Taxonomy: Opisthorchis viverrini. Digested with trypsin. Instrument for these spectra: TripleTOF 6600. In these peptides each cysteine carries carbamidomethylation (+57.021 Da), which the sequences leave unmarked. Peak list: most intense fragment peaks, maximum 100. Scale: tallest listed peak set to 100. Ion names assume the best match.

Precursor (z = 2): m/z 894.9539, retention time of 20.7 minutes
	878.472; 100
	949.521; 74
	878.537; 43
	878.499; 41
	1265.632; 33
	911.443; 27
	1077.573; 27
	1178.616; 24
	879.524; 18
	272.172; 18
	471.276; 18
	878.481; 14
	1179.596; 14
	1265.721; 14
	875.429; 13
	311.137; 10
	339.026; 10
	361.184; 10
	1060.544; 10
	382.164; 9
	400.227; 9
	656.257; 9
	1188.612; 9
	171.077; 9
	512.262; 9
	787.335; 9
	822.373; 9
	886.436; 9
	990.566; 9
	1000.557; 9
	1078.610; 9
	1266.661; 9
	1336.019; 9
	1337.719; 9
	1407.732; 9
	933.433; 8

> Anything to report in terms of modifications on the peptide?
No, there is none to report.

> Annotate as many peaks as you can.
mz,ion
272.172,y_2+ +PR
400.227,y_3+ +Q
471.276,y_4+ +A
878.481,y_8+
949.521,y_9+ +A
1077.573,y_10+ +Q
1178.616,y_11+ +T
1265.632,y_12+ +S
1407.732,y_14+ +AA
311.137,b_2+ +YF
382.164,b_3+ +A
911.443,b_9+
1060.544,y_10-NH3+
822.373,b_8-H2O+
886.436,p-NH3++
361.184,int. FAAA

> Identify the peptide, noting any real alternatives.
YFAAASTQAPPNVAQPR (confidence 0.99)

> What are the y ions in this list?
y2, y3, y4, y8, y9, y10, y11, y12 and y14.

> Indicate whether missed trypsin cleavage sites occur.
Count: 0.

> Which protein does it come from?
Sec1 family protein (T265_03603, A0A075AHF7), residues 698 to 714; it is shared, with other genes numbering 1.

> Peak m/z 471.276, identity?
At m/z 471.276 the ion is y_4+, which denotes the last 4 residues (AQPR), charge 1+.